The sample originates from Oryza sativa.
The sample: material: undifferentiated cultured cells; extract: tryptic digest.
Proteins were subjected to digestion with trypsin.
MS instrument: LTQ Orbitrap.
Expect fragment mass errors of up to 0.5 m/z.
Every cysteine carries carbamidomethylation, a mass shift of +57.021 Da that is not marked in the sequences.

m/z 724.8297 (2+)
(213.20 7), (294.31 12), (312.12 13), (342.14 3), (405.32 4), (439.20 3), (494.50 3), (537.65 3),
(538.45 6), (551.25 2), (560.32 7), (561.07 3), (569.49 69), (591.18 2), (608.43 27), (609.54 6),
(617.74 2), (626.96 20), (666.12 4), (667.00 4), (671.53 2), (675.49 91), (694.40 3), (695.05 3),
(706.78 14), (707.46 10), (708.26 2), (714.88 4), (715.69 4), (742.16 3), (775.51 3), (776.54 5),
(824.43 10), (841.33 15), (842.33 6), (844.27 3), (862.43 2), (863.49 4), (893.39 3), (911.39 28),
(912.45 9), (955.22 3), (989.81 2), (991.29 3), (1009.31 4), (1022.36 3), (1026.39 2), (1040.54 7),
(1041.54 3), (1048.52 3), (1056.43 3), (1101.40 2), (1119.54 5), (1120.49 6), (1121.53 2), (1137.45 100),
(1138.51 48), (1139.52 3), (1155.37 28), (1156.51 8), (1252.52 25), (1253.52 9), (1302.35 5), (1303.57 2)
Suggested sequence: VPDPESTDNAEFK - 0.99
Modifications: none
Elemental formula: C62H93N15O25
Monoisotopic mass: 1447.6467 Da
Mass error: -1.3 ppm
Explained intensity: 81%
Cleavages seen: 11 of 12
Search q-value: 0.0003
Observed mass: 1447.645 Da
Residues the ladder does not order: T7-D8
Peak annotations:
  294.31 y2
  312.12 b3
  405.32 y3-H2O
  569.49 y10++
  591.18 y5-NH3
  608.43 y5
  609.54 y5 M+1
  626.96 y11++
  675.49 y12++
  824.43 y7
  841.33 b8
  842.33 b8 M+1
  893.39 y8-H2O
  911.39 y8
  912.45 y8 M+1
  955.22 b9
  1009.31 b10-NH3
  1022.36 y9-H2O
  1026.39 b10
  1040.54 y9
  1041.54 y9 M+1
  1119.54 y10-H2O
  1120.49 y10-NH3
  1121.53 y10-NH3 M+1
  1137.45 y10
  1138.51 y10 M+1
  1155.37 b11
  1156.51 b11 M+1
  1252.52 y11
  1253.52 y11 M+1
  1302.35 b12